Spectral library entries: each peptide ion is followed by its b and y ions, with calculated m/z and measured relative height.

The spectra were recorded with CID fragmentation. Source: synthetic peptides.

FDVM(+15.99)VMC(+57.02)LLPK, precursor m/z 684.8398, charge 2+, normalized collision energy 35
244.166 [41] "y2+"
263.103 [4] "b2+"
357.250 [21] "y3+"
362.171 [9] "b3+"
430.740 [2] "y7++"
470.334 [9] "y4+"
504.258 [5] "y8++"
509.206 [18] "b4+"
553.792 [60] "y9++"
608.275 [29] "b5+"
630.364 [31] "y5+"
739.315 [17] "b6+"
761.405 [65] "y6+"
860.473 [42] "y7+"
899.346 [7] "b7+"
1007.509 [34] "y8+"
1012.430 [26] "b8+"
1106.577 [7] "y9+"
1125.514 [100] "b9+"
1221.604 [3] "y10+"
1222.567 [4] "b10+"

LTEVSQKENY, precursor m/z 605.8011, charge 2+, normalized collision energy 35
182.081 [5] "y1+"
215.139 [12] "b2+"
296.124 [13] "y2+"
344.182 [23] "b3+"
384.680 [1] "y6++"
393.721 [1] "b7++"
425.167 [16] "y3+"
434.214 [2] "y7++"
443.250 [32] "b4+"
458.243 [9] "b8++"
498.735 [15] "y8++"
515.264 [100] "b9++"
530.282 [13] "b5+"
549.259 [13] "y9++"
553.262 [43] "y4+"
658.341 [17] "b6+"
681.320 [28] "y5+"
768.352 [84] "y6+"
786.436 [6] "b7+"
867.421 [37] "y7+"
915.478 [33] "b8+"
996.463 [32] "y8+"
1029.521 [16] "b9+"
1097.511 [3] "y9+"

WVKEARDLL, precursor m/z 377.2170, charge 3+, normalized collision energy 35
132.102 [19] "y1+"
245.186 [4] "y2+"
258.661 [2] "y4++"
286.155 [7] "b2+"
358.701 [8] "y6++"
360.213 [2] "y3+"
385.719 [2] "b6++"
414.250 [2] "b3+"
422.748 [33] "y7++"
443.233 [15] "b7++"
472.282 [56] "y8++"
499.775 [100] "b8++"
516.314 [2] "y4+"
587.351 [2] "y5+"
716.394 [6] "y6+"

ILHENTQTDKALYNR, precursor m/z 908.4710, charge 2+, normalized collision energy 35
289.162 [2] "y2+"
364.234 [8] "b3+"
452.225 [9] "y3+"
493.277 [7] "b4+"
565.309 [11] "y4+"
590.801 [1] "b10++"
607.320 [5] "b5+"
636.346 [16] "y5+"
662.336 [3] "y11++"
708.367 [5] "b6+"
726.857 [8] "y12++"
764.441 [39] "y6+"
795.387 [100] "y13++"
836.426 [6] "b7+"
851.929 [12] "y14++"
879.468 [6] "y7+"
937.474 [3] "b8+"
980.516 [13] "y8+"
1052.501 [21] "b9+"
1108.575 [13] "y9+"
1180.596 [7] "b10+"
1209.622 [14] "y10+"
1251.633 [4] "b11+"
1323.665 [27] "y11+"
1364.717 [8] "b12+"
1452.708 [12] "y12+"
1527.780 [3] "b13+"
1589.767 [2] "y13+"
1641.823 [2] "b14+"

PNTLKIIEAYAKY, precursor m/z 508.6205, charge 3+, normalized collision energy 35
182.081 [19] "y1+"
212.103 [20] "b2+"
272.642 [4] "y4++"
308.160 [5] "y5++"
310.176 [14] "y2+"
313.151 [11] "b3+"
334.211 [13] "b6++"
372.682 [1] "y6++"
381.213 [26] "y3+"
390.753 [21] "b7++"
426.235 [16] "b4+"
429.224 [15] "y7++"
455.274 [14] "b8++"
485.766 [7] "y8++"
490.792 [25] "b9++"
544.277 [40] "y4+"
549.813 [13] "y9++"
554.330 [20] "b5+"
572.324 [11] "b10++"
606.355 [25] "y10++"
607.843 [10] "b11++"
615.314 [63] "y5+"
656.879 [69] "y11++"
667.414 [21] "b6+"
671.890 [35] "b12++"
713.901 [100] "y12++"
744.356 [70] "y6+"
780.498 [11] "b7+"
857.440 [18] "y7+"
909.540 [6] "b8+"
970.524 [7] "y8+"
980.578 [5] "b9+"
1098.619 [2] "y9+"
1143.641 [5] "b10+"
1214.678 [13] "b11+"

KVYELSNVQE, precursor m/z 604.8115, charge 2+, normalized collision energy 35
228.171 [6] "b2+"
276.119 [30] "y2+"
375.187 [8] "y3+"
391.234 [14] "b3+"
417.721 [4] "b7++"
467.256 [35] "b8++"
489.230 [29] "y4+"
520.277 [23] "b4+"
531.285 [79] "b9++"
576.262 [84] "y5+"
633.361 [90] "b5+"
689.346 [23] "y6+"
720.393 [31] "b6+"
818.389 [15] "y7+"
834.436 [28] "b7+"
933.504 [100] "b8+"
981.452 [7] "y8+"
1061.563 [79] "b9+"

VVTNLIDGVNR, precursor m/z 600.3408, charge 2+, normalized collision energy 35
175.119 [1] "y1+"
199.144 [10] "b2+"
289.162 [22] "y2+"
300.192 [6] "b3+"
388.230 [4] "y3+"
393.727 [2] "y7++"
414.235 [5] "b4+"
445.252 [34] "y4+"
501.272 [31] "y9++"
527.319 [48] "b5+"
550.807 [2] "y10++"
560.279 [81] "y5+"
640.403 [31] "b6+"
673.363 [100] "y6+"
755.430 [21] "b7+"
786.447 [14] "y7+"
812.451 [3] "b8+"
900.490 [16] "y8+"
911.520 [18] "b9+"
1001.537 [52] "y9+"
1025.563 [4] "b10+"

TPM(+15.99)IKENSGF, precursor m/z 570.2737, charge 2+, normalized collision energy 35
166.086 [9] "y1+"
199.108 [8] "b2+"
223.108 [13] "y2+"
294.165 [8] "b5++"
310.140 [5] "y3+"
346.143 [6] "b3+"
415.707 [2] "b7++"
424.183 [7] "y4+"
459.227 [28] "b4+"
471.223 [35] "y8++"
487.734 [40] "b9++"
519.750 [100] "y9++"
553.225 [37] "y5+"
587.322 [6] "b5+"
681.320 [42] "y6+"
716.365 [3] "b6+"
794.404 [27] "y7+"
830.408 [10] "b7+"
917.440 [12] "b8+"
941.440 [30] "y8+"
974.461 [13] "b9+"
1038.492 [1] "y9+"

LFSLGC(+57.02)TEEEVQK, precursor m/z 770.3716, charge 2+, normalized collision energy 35
261.160 [8] "b2+"
275.171 [5] "y2+"
348.192 [12] "b3+"
374.240 [8] "y3+"
461.276 [2] "b4+"
503.282 [14] "y4+"
511.727 [2] "y8++"
518.297 [4] "b5+"
540.237 [4] "y9++"
596.779 [7] "y10++"
632.325 [17] "y5+"
640.295 [59] "y11++"
678.328 [5] "b6+"
713.830 [12] "y12++"
761.368 [34] "y6+"
862.415 [32] "y7+"
908.418 [4] "b8+"
1022.446 [36] "y8+"
1037.461 [6] "b9+"
1079.467 [100] "y9+"
1166.503 [7] "b10+"
1192.551 [22] "y10+"
1265.572 [9] "b11+"
1279.583 [43] "y11+"
1393.630 [9] "b12+"

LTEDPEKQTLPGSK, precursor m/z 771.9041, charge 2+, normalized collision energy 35
234.145 [2] "y2+"
291.166 [4] "y3+"
388.219 [100] "y4+"
429.756 [2] "y8++"
459.209 [12] "b4+"
471.232 [2] "b8++"
494.277 [2] "y9++"
501.303 [8] "y5+"
542.803 [61] "y10++"
556.261 [3] "b5+"
578.298 [2] "b10++"
600.317 [30] "y11++"
602.351 [11] "y6+"
664.838 [18] "y12++"
685.304 [7] "b6+"
698.851 [5] "b13++"
715.362 [16] "y13++"
730.409 [13] "y7+"
813.399 [6] "b7+"
858.504 [16] "y8+"
941.457 [8] "b8+"
987.547 [5] "y9+"
1042.505 [9] "b9+"
1084.600 [71] "y10+"
1155.589 [89] "b10+"
1199.627 [8] "y11+"
1252.642 [1] "b11+"
1309.663 [2] "b12+"
1328.669 [6] "y12+"
1396.695 [4] "b13+"

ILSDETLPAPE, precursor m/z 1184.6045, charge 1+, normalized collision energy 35
413.203 [23] "y4+"
429.234 [2] "b4+"
526.287 [9] "y5+"
558.277 [2] "b5+"
627.335 [3] "y6+"
659.325 [36] "b6+"
756.377 [2] "y7+"
772.409 [100] "b7+"
869.461 [4] "b8+"
940.499 [64] "b9+"
958.436 [3] "y9+"
1037.551 [3] "b10+"